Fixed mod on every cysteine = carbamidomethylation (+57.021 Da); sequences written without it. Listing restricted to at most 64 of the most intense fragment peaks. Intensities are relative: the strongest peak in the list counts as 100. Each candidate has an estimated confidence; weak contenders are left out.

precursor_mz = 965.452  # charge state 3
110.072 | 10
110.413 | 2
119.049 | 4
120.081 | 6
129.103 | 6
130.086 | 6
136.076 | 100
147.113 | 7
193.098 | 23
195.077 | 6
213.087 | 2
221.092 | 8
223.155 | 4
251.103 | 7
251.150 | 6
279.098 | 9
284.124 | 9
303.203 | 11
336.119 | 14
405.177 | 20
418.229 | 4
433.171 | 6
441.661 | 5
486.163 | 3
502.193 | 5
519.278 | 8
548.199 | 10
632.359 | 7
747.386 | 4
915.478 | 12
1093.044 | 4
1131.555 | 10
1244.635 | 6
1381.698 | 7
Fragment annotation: {"y1": 147.113, "y3": 303.203, "y4": 418.229, "y5": 519.278, "y6": 632.359, "y7": 747.386, "y9": 915.478, "y11": 1131.555, "y12": 1244.635, "y13": 1381.698, "b2": 213.087, "b4": 433.171, "b5": 548.199, "y1-18": 129.103, "y1-17": 130.086, "b2-18": 195.077, "a4": 405.177, "int(GY-28)": 193.098, "int(GY)": 221.092, "int(LH-28)": 223.155, "int(YS)": 251.103, "int(LH)": 251.150, "int(YD)": 279.098, "int(PAD)": 284.124, "int(GYD)": 336.119, "Imm-H": 110.072, "Imm-Y": 136.076}
Proposed sequence: (pyro)-QTGYDYSNDLM(ox)LLHLSEPADITDGVK
Confidence: 99%
Chemical formula: C126H192N30O46S
Calculated monoisotopic mass: 2893.3328 Da
Order not shown by the fragments: Q1-T2, G3-Y4, Y6-L13, S16-E17, P18-A19, G24-V25

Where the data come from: The sample was sourced from Rattus norvegicus. Sample details: method: nanoLC-MS/MS, data-dependent acquisition, label-free. The peptides result from digestion with trypsin.